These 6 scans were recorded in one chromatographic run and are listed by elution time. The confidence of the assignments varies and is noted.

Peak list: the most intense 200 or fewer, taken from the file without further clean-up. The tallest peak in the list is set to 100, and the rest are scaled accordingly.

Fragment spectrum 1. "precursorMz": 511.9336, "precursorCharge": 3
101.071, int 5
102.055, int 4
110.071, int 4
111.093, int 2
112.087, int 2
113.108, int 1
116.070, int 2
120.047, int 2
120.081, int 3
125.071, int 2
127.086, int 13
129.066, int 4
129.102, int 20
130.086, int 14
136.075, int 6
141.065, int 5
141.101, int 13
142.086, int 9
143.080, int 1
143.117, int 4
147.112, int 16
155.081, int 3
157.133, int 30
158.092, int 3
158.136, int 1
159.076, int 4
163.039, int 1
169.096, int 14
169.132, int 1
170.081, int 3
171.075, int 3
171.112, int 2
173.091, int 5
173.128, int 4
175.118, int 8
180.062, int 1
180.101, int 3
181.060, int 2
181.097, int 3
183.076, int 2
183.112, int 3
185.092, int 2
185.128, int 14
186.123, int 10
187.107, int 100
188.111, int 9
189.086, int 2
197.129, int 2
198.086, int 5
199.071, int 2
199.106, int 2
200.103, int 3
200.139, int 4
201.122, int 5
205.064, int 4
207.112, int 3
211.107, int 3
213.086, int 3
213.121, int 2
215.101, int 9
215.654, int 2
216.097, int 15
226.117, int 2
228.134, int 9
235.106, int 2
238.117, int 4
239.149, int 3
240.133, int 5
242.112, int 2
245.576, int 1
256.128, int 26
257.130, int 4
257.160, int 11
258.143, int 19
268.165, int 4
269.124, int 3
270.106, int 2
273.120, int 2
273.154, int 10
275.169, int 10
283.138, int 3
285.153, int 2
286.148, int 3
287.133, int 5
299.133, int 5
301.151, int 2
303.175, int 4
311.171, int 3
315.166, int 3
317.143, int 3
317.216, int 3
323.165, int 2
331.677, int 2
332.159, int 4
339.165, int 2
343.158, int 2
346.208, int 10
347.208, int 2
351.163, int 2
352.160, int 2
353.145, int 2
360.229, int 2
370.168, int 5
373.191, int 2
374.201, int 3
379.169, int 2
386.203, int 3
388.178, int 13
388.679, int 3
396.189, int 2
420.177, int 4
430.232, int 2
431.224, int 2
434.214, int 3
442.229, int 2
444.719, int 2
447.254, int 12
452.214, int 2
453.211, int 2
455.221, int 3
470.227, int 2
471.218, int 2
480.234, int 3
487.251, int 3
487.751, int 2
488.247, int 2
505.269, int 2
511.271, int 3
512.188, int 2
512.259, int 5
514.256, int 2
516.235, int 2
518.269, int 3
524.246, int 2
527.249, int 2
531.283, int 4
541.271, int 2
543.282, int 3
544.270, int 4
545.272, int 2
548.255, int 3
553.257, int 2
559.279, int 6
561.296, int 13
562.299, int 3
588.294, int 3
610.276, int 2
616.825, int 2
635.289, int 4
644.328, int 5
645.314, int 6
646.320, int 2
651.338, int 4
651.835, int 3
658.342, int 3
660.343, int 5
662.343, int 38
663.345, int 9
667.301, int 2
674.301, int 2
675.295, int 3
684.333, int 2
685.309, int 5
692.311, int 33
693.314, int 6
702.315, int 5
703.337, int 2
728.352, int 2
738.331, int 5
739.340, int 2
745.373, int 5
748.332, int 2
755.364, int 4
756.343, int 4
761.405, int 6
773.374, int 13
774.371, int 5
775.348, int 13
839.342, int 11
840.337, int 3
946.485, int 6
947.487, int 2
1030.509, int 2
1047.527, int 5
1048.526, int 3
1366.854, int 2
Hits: unidentified

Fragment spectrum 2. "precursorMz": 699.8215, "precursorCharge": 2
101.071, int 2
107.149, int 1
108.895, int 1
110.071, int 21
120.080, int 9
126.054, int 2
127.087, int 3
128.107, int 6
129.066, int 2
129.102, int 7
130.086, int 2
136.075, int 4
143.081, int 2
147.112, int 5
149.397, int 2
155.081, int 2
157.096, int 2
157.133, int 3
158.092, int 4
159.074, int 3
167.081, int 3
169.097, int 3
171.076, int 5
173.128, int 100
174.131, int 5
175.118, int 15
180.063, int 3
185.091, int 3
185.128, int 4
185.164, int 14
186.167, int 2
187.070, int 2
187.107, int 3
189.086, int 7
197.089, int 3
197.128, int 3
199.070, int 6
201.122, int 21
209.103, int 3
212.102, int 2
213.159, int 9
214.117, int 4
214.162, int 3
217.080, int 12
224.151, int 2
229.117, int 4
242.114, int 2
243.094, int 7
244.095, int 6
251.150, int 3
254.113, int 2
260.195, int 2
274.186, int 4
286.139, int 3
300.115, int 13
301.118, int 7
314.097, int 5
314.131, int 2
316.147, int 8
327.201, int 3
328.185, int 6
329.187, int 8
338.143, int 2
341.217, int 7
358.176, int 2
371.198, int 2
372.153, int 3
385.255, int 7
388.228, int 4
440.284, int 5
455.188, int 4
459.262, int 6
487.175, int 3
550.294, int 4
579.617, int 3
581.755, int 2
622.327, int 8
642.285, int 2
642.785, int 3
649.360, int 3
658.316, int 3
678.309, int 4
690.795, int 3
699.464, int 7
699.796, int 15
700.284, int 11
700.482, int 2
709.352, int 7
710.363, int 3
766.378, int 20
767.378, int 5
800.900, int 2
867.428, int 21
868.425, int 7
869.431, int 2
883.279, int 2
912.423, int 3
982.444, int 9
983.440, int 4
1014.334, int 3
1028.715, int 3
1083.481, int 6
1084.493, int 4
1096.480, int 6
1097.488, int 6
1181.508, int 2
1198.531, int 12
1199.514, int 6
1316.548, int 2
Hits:
1) SIDTDTGSYANVR - confident
PTMs: none | Formula: C57H91N17O24 | Monoisotopic mass: 1397.6423 Da | Share of listed intensity explained: 47% | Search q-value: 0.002 | Termini: one end was not made by the enzyme | Order not fixed by the main ion series: S1-I2
Assignments: 175.118 (y(1)); 274.186 (y(2)); 388.228 (y(3)); 459.262 (y(4)); 622.327 (y(5)); 709.352 (y(6)); 766.378 (y(7)); 867.428 (y(8)); 982.444 (y(9)); 1198.531 (y(11)); 201.122 (b(2)); 316.147 (b(3)); 158.092 (y(1)-NH3); 371.198 (y(3)-NH3); 1181.508 (y(11)-NH3); 173.128 (a(2)); 159.074 (int TG); 189.086 (int DT-CO); 199.070 (int DT-H2O); 214.117 (int NV); 217.080 (int DT); 229.117 (int ID); 136.075 (immonium Y); 174.131 (a(2) M+1); 767.378 (y(7) M+1); 868.425 (y(8) M+1); 869.431 (y(8) M+2); 983.440 (y(9) M+1)

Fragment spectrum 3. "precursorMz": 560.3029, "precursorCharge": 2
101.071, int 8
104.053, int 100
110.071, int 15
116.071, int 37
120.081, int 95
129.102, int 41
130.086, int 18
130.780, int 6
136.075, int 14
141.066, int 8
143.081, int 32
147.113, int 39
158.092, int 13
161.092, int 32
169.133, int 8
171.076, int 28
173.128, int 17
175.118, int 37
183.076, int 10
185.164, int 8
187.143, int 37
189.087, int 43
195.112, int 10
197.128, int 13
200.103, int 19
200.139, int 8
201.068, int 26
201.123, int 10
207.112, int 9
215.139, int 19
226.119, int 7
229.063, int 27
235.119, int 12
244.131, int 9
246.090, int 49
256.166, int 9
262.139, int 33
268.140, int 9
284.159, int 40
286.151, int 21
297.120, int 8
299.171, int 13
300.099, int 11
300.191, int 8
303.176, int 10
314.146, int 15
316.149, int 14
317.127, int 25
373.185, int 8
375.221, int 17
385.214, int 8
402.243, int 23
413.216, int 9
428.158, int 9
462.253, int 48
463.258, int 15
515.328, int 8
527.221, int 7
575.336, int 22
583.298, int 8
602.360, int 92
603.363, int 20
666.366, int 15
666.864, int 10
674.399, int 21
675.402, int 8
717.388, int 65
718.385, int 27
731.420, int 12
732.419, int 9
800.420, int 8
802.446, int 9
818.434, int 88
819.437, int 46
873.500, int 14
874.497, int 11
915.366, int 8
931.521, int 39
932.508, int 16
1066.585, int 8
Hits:
1) MNAQVISLDK as its M+1 isotope - confident
PTMs: none | Formula: C47H83N13O16S | Monoisotopic mass: 1117.5801 Da | Share of listed intensity explained: 32% | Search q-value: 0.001 | Order not fixed by the main ion series: M1-N2
Assignments: 147.113 (y(1)); 262.139 (y(2)); 375.221 (y(3)); 462.253 (y(4)); 575.336 (y(5)); 674.399 (y(6)); 873.500 (y(8)); 246.090 (b(2)); 317.127 (b(3)); 129.102 (y(1)-H2O); 130.086 (y(1)-NH3); 244.131 (y(2)-H2O); 229.063 (b(2)-NH3); 300.099 (b(3)-NH3); 428.158 (b(4)-NH3); 527.221 (b(5)-NH3); 299.171 (int AQV); 300.191 (int VIS); 314.146 (int NAQ); 316.149 (int SLD); 101.071 (immonium Q); 104.053 (immonium M); 463.258 (y(4) M+1); 675.402 (y(6) M+1); 874.497 (y(8) M+1)

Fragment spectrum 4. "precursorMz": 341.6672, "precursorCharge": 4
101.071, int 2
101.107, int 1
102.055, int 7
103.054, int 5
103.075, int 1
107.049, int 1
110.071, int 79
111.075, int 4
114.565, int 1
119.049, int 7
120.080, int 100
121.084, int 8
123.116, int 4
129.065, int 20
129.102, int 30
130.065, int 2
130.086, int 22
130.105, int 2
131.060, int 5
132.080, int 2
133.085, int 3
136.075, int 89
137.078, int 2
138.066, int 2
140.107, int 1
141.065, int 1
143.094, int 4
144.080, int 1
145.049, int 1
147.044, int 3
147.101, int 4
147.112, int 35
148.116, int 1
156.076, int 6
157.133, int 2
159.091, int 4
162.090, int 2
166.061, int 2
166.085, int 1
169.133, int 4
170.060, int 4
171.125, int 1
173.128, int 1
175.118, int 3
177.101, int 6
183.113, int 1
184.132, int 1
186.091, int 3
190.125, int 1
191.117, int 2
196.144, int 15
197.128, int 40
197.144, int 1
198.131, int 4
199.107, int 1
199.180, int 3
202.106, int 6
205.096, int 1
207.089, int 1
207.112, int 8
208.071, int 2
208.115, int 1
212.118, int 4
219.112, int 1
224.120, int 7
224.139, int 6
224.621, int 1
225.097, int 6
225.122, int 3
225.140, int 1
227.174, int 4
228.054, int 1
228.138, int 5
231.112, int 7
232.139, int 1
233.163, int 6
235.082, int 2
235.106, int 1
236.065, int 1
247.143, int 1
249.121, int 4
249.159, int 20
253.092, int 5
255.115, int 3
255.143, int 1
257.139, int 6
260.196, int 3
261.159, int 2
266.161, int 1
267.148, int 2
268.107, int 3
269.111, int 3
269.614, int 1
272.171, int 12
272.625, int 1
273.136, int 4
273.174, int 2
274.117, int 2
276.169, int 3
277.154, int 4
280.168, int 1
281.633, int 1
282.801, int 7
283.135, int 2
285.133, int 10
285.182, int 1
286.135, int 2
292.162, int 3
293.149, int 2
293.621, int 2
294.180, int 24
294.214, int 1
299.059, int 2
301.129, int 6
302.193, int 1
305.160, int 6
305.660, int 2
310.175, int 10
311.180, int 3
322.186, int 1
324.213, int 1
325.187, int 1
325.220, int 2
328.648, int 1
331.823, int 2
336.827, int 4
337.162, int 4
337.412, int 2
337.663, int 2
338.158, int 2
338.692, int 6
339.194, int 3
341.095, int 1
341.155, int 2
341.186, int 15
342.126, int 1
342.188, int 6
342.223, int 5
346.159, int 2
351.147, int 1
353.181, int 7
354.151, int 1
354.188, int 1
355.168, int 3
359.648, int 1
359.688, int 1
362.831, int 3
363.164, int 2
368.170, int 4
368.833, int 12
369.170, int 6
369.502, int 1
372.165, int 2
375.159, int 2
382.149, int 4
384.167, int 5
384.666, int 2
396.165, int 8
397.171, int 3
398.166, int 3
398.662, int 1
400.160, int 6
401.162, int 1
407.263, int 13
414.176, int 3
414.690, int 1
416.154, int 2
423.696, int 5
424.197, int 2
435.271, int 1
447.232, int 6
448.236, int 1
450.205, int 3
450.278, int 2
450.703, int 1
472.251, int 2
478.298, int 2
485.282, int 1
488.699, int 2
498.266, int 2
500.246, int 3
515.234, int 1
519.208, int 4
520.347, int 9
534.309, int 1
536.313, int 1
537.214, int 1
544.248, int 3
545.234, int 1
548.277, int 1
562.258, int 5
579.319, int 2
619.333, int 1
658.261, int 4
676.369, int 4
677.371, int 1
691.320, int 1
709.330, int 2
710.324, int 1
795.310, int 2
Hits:
1) QIEFHFN[Deamidated]HYK - confident
PTMs: deamidation on N7 | Formula: C65H86N16O17 | Monoisotopic mass: 1362.6357 Da | Share of listed intensity explained: 51% | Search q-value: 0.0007 | Order not fixed by the main ion series: Q1-E3
Assignments: 147.112 (y(1)); 310.175 (y(2)); 447.232 (y(3)); 224.120 (y(3)++); 562.258 (y(4)); 281.633 (y(4)++); 709.330 (y(5)); 355.168 (y(5)++); 423.696 (y(6)++); 282.801 (y(6)+++); 331.823 (y(7)+++); 249.121 (y(7)++++); 129.102 (y(1)-H2O); 130.086 (y(1)-NH3); 292.162 (y(2)-H2O); 293.149 (y(2)-NH3); 544.248 (y(4)-H2O); 545.234 (y(4)-NH3); 224.139 (b(2)-H2O); 353.181 (b(3)-H2O); 500.246 (b(4)-H2O); 450.205 (b(7)-H2O++); 101.071 (a(1)); 337.412 (parent-NH3++++); 225.097 (int N[Deamidated]H-CO); 253.092 (int N[Deamidated]H); 257.139 (int FH-CO); 285.133 (int FH); 301.129 (int HY); 396.165 (int EFH-H2O); 400.160 (int HFN[Deamidated]); 414.176 (int EFH); 416.154 (int N[Deamidated]HY); 537.214 (int HFN[Deamidated]H); 101.107 (immonium K); 102.055 (immonium E); 110.071 (immonium H); 120.080 (immonium F); 136.075 (immonium Y); 111.075 (immonium H M+1); 121.084 (immonium F M+1); 130.105 (y(1)-H2O M+1); 137.078 (immonium Y M+1); 148.116 (y(1) M+1); 224.621 (y(3)++ M+1); 283.135 (y(6)+++ M+1); 286.135 (int FH M+1); 311.180 (y(2) M+1); 337.663 (parent-NH3++++ M+1); 397.171 (int EFH-H2O M+1); 401.162 (int HFN[Deamidated] M+1); 424.197 (y(6)++ M+1); 448.236 (y(3) M+1); 450.703 (b(7)-H2O++ M+1)

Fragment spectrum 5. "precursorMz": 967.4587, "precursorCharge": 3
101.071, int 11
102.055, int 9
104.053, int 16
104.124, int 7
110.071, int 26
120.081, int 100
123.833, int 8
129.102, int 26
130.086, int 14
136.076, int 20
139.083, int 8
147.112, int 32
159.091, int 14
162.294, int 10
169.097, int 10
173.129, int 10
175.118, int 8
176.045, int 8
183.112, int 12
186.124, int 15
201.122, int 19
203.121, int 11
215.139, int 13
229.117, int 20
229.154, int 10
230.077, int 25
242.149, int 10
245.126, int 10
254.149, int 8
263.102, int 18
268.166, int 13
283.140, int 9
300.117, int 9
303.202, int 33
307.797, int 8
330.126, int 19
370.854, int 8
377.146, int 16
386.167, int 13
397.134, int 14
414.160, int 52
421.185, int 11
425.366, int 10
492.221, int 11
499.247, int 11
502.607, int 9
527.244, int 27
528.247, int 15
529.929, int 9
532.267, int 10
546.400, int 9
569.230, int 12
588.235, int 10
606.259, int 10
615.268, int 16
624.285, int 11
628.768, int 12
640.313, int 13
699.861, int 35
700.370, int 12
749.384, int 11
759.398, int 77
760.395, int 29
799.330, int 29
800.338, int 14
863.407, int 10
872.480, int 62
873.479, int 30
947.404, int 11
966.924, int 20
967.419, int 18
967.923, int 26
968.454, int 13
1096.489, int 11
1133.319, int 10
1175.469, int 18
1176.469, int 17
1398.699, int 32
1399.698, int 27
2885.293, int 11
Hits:
1) GSHTGEMVFDNVEVPSDNILGGLNN[Deamidated]GVK - fairly confident
2) GSHTGEMVFDNVEVPSDNILGGLN[Deamidated]NGVK - doubtful
The fragments leave the site open.
PTMs: deamidation on N25 | Formula: C123H194N34O45S | Monoisotopic mass: 2899.3658 Da | Share of listed intensity explained: 63% | Order not fixed by the main ion series: G1-E6, M7-V8, F9-N11, V12-E13, P15-I19, G21-L23, N24-N25, G26-V27
Assignments, taking the likeliest candidate: 147.112 (y(1)); 303.202 (y(3)); 532.267 (y(5)); 759.398 (y(8)); 872.480 (y(9)); 1398.699 (y(14)); 699.861 (y(14)++); 749.384 (y(15)++); 569.230 (b(6)); 799.330 (b(8)); 1175.469 (b(11)); 588.235 (b(11)++); 129.102 (y(1)-H2O); 130.086 (y(1)-NH3); 229.154 (y(2)-NH3); 628.768 (b(12)-H2O++); 201.122 (int VE-CO); 229.117 (int VE); 230.077 (int DN); 263.102 (int FD); 300.117 (int PSD); 377.146 (int FDN); 386.167 (int NN[Deamidated]GV); 414.160 (int PSDN); 527.244 (int PSDNI); 102.055 (immonium E); 104.053 (immonium M); 110.071 (immonium H); 120.081 (immonium F); 528.247 (int PSDNI M+1); 760.395 (y(8) M+1); 800.338 (b(8) M+1); 873.479 (y(9) M+1); 1176.469 (b(11) M+1); 1399.698 (y(14) M+1)

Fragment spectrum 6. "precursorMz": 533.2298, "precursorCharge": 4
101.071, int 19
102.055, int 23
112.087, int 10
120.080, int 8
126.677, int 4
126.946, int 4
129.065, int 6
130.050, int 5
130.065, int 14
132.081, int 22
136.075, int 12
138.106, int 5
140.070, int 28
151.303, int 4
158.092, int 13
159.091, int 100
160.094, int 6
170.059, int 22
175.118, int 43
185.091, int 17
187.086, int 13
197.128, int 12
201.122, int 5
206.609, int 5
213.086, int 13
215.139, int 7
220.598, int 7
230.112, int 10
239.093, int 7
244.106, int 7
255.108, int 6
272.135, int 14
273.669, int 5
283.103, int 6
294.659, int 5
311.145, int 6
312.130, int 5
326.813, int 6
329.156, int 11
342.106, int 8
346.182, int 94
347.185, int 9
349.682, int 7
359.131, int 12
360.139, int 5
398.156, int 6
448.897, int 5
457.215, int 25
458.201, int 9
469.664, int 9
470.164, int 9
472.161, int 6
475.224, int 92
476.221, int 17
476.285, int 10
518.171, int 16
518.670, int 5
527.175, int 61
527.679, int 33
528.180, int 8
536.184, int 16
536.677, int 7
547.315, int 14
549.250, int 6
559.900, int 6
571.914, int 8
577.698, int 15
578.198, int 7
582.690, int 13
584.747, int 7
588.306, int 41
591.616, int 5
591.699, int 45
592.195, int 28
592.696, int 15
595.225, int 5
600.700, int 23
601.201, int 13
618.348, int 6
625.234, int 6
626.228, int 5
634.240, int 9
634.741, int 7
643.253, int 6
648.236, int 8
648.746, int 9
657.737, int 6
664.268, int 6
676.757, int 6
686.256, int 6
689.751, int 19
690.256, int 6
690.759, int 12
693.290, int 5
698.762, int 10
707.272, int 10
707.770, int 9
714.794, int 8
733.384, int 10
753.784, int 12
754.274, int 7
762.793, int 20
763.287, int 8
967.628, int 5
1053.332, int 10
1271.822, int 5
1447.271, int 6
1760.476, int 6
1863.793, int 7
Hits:
1) ETWGDLTDDEITQLEGNR + a potassium ion in place of a proton (+37.956 Da) (site open) - tentative
Assignments: 175.118 (y(1)); 346.182 (y(3)); 475.224 (y(4)); 588.306 (y(5)); 294.659 (y(5)++); 549.250 (y(9)++); 714.794 (y(12)++); 158.092 (y(1)-NH3); 272.135 (y(2)-NH3); 329.156 (y(3)-NH3); 457.215 (y(4)-H2O); 458.201 (y(4)-NH3); 349.682 (y(6)-H2O++); 213.086 (b(2)-H2O); 102.055 (a(1)); 359.131 (int WGD); 101.071 (immonium Q); 112.087 (immonium R-NH3); 159.091 (immonium W); 160.094 (immonium W M+1); 347.185 (y(3) M+1)

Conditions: Digestion: trypsin. The mass spectrometer used was Q Exactive, with HCD as the fragmentation method.